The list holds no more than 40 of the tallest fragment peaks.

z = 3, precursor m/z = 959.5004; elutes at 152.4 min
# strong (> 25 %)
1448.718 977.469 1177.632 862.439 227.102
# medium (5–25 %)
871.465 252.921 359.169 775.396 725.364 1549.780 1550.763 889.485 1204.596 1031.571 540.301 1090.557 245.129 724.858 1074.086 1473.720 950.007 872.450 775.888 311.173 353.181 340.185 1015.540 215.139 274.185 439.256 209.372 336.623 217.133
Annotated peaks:
  274.185 y2
  862.439 y7
  977.469 y8
  1090.557 y9
  1204.596 y10
  1448.718 y12
  724.858 y12++
  1549.780 y13
  775.396 y13++
  215.139 b2
  889.485 b8
  871.465 b8-H2O
  872.450 b8-NH3
  217.133 int(FP-CO)
  227.102 int(PE)
  245.129 int(FP)
  340.185 int(PEI)
  359.169 int(PFN)
  439.256 int(PEIV)
  540.301 int(PEIVT)
  725.364 y12++ 13C
Best hit: TIAQNLTFPEIVTPFNIDSMQELVR, 90%
Theoretical neutral mass: 2875.4790 Da; Error: +0.1 ppm; Share of listed intensity explained: 70%; Bonds covered: 9 of 24; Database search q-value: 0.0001; Protein match: DNA-directed RNA polymerase subunit (NEMVEDRAFT_v1g229643, A7S8F9); Taxon: Nematostella vectensis; Observed mass: 2875.479 Da

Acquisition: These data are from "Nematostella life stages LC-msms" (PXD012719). The biological material was derived from Nematostella vectensis. Peptides were generated by digestion with trypsin. Instrument: Q Exactive (fragmentation by HCD).